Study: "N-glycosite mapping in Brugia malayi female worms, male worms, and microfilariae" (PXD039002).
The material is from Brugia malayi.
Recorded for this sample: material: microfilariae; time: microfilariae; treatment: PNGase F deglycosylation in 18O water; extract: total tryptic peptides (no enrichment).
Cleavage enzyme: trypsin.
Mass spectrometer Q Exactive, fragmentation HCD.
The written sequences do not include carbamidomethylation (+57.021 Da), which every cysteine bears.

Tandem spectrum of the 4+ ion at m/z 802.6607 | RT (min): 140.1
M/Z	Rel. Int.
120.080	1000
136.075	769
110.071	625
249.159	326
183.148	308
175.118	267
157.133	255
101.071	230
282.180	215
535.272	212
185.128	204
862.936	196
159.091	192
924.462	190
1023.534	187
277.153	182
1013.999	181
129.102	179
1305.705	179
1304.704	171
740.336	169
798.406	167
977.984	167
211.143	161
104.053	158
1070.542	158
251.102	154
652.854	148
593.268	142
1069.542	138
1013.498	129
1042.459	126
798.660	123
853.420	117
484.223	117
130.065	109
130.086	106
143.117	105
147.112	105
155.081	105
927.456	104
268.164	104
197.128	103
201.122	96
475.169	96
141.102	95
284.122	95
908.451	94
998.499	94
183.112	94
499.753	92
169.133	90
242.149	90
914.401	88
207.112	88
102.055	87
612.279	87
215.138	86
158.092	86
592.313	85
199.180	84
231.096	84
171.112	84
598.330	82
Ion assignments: 175.118 = y(1) +R, 484.223 = y(4) +GHD, 612.279 = y(5) +Q, 740.336 = y(6) +Q, 853.420 = y(7) +L, 924.462 = y(8) +A, 1023.534 = y(9) +V, 1304.704 = y(12) +PLA, 652.854 = y(12)++, 862.936 = y(16)++, 927.456 = y(17)++ +E, 977.984 = y(18)++ +T, 1013.498 = y(19)++ +A, 277.153 = b(2) +YL, 598.330 = b(5) +LAH, 998.499 = b(9), 499.753 = b(9)++, 1069.542 = b(10) +A, 535.272 = b(10)++, 158.092 = y(1)-NH3, 249.159 = a(2), 798.406 = prec-NH3++++, 143.117 = int(AV-CO), 157.133 = int(LA-CO), 171.112 = int(AV), 183.148 = int(PL-CO), 185.128 = int(LA), 211.143 = int(PL), 231.096 = int(TE), 242.149 = int(LQ), 282.180 = int(PLA), 101.071 = immonium Q, 102.055 = immonium E, 110.071 = immonium H, 120.080 = immonium F, 136.075 = immonium Y, 798.660 = prec-NH3++++ iso1, 1013.999 = y(19)++ iso1, 1070.542 = b(10) iso1, 1305.705 = y(12) iso1
Assignment: YLLAHSANQALATEDGFTPLAVALQQGHDR, very strong
Modified residues: none; Elemental formula: C141H219N41O45; Calculated monoisotopic mass: 3206.6109 Da; Intensity explained: 76%; Bonds covered: 16 of 29; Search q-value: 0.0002; Neutral mass: 3206.614 Da; Residues the ladder does not order: Y1-L2, L3-H5, S6-Q9, D15-T18, P19-A21, G27-D29